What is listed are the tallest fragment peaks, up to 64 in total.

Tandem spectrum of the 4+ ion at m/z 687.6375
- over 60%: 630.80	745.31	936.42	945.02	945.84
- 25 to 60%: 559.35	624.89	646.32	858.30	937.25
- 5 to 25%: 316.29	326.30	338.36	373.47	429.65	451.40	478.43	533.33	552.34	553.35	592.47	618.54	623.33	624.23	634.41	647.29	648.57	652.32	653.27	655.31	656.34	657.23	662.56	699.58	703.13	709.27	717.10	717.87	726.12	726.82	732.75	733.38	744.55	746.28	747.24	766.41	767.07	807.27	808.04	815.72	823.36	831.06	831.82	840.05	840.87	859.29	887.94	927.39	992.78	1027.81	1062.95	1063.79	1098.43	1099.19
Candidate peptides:
- [+304.2054]-DILVLPLDLTDTSSHEAATK[+304.2054] | 99%
Modified residues: an iTRAQ 8-plex tag on the N-terminus and an iTRAQ 8-plex tag on K20 | Matched intensity: 55% | Residues the ladder does not order: D1-I2, P6-L7, D8-L9, D11-H15
Peak labels: 451.40 = y1, 552.34 = y2, 623.33 = y3, 823.36 = y5, 726.82 = y11++, 840.87 = y13++, 945.84 = y15++, 630.80 = y15+++, 533.33 = b2, 646.32 = b3, 745.31 = b4, 858.30 = b5, 699.58 = b10++, 1027.81 = b16++, 1062.95 = b17++, 1098.43 = b18++, 887.94 = y14-H2O++, 936.42 = y15-H2O++, 618.54 = y9++ or a3, 553.35 = y2 M+1, 624.23 = y3 M+1, 647.29 = b3 M+1, 746.28 = b4 M+1, 859.29 = b5 M+1

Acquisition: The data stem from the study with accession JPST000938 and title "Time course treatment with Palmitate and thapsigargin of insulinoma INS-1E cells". The biological source of the sample is Rattus rattus. Proteolytic enzyme: trypsin. Run on LTQ Orbitrap Velos, fragmented with CID. Fragment tolerance: 0.5 m/z.